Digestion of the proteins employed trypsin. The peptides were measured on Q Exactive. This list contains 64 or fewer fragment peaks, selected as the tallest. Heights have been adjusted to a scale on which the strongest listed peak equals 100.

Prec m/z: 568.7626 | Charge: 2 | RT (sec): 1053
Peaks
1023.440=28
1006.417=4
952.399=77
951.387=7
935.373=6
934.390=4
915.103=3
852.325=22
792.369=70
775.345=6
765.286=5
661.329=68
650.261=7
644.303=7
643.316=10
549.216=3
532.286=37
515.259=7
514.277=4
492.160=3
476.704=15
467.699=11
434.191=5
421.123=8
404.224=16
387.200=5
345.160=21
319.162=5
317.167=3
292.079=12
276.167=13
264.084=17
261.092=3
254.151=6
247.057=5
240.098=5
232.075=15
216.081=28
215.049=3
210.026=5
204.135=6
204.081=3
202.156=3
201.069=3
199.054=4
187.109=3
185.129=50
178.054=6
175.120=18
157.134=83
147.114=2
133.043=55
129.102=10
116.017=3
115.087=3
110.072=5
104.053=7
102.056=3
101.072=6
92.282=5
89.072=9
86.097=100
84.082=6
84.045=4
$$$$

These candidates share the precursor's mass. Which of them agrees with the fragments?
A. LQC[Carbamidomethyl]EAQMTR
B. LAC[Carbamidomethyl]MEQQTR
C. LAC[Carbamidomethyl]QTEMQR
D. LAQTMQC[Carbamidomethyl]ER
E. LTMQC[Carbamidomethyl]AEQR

LAC[Carbamidomethyl]MEQQTR, option B.

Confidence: 0.99
Ion assignments:
mz,ion
84.045,Imm-E-18
86.097,Imm-L/I
101.072,Imm-Q
102.056,Imm-E
104.053,Imm-M
133.043,Imm-C(cam)
157.134,a2
175.120,y1
185.129,b2
204.081,internal AC[Carbamidomethyl]-28
232.075,internal AC[Carbamidomethyl]
261.092,internal ME
264.084,internal C[Carbamidomethyl]M-28
276.167,y2
292.079,internal C[Carbamidomethyl]M
317.167,a3
345.160,b3
387.200,y3-17
404.224,y3
421.123,internal C[Carbamidomethyl]ME
467.699,y7-18^2
476.704,y7^2
492.160,internal AC[Carbamidomethyl]ME
514.277,y4-18
515.259,y4-17
532.286,y4
643.316,y5-18
644.303,y5-17
661.329,y5
775.345,y6-17
792.369,y6
934.390,y7-18
935.373,y7-17
952.399,y7
1006.417,y8-17
1023.440,y8